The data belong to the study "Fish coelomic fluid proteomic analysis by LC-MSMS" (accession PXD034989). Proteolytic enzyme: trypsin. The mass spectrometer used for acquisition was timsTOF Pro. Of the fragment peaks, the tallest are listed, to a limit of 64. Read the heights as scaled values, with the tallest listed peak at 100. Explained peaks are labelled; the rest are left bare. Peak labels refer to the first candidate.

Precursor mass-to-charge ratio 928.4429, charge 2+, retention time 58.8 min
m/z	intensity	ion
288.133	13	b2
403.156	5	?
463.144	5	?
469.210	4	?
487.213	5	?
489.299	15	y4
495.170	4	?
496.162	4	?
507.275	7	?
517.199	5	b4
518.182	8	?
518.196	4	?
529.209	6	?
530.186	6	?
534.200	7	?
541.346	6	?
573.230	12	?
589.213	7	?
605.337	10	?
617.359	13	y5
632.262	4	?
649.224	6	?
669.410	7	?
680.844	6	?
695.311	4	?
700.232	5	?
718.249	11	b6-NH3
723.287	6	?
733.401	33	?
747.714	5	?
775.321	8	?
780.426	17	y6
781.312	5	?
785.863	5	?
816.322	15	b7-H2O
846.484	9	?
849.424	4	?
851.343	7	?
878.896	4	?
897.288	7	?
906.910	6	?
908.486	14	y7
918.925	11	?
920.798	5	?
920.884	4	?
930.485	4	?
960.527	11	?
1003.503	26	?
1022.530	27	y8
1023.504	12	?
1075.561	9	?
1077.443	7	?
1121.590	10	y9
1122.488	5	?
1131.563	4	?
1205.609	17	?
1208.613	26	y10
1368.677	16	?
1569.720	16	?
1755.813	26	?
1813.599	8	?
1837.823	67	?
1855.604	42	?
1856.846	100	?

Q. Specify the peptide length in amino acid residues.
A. 15 amino acid residues.

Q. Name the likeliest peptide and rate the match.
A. TWNDMSVNQYQQTLK [good, 90%]

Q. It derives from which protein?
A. DBH-like monooxygenase protein 2 homolog (LOC113120504, A0A6P6RLI1, Carassius auratus), residues 503 to 517.

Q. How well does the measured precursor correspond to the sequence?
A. Compared with the calculated m/z (928.4358), the error amounts to +7.6 ppm.